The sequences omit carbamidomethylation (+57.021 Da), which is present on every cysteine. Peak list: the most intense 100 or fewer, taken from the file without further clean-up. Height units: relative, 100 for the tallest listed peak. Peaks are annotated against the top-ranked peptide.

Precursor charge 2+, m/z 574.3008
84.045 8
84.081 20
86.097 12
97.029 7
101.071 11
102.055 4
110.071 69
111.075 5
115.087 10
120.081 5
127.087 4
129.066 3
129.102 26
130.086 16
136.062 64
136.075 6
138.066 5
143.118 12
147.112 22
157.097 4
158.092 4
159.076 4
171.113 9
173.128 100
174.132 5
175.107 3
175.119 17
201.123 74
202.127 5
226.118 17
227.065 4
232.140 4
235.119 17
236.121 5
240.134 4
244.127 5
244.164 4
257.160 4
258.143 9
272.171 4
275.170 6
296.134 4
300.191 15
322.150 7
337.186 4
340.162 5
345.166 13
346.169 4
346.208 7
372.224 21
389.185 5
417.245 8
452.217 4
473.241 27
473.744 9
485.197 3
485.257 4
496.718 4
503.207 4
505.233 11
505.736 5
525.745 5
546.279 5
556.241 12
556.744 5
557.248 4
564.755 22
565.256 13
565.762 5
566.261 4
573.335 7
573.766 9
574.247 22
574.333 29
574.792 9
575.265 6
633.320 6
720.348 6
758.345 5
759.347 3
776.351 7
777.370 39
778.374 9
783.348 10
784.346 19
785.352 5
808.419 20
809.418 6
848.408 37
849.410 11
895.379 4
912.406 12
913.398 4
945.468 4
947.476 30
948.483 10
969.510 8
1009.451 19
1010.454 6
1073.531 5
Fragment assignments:
147.112 → y1 +K
275.170 → y2 +Q
346.208 → y3 +A
417.245 → y4 +A
633.320 → y6 +SE
720.348 → y7 +S
777.370 → y8 +G
389.185 → y8^2
848.408 → y9 +A
947.476 → y10 +V
201.123 → b2 +TV
300.191 → b3 +V
129.102 → y1-18
130.086 → y1-17
257.160 → y2-18
258.143 → y2-17
173.128 → a2
84.045 → E-18 immonium
84.081 → K-17 immonium
101.071 → Q immonium
102.055 → E immonium
174.132 → a2 13C
202.127 → b2 13C
778.374 → y8 13C
849.410 → y9 13C
948.483 → y10 13C
Likeliest peptide: TVVAGSSEAAQK [99%]
Theoretical neutral mass: 1146.5881 Da
Precursor mass error: -0.9 ppm
Cleavages seen: 9 of 11
Protein match: Putative hydrolase DDAH2 (Ddah2, Q99LD8)
Organism: Mus musculus
Order taken from the database: T1-V2, S7-E8

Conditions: Origin (species): Mus musculus. enzyme=trypsin. Instrument = Q Exactive Plus; fragmentation = HCD.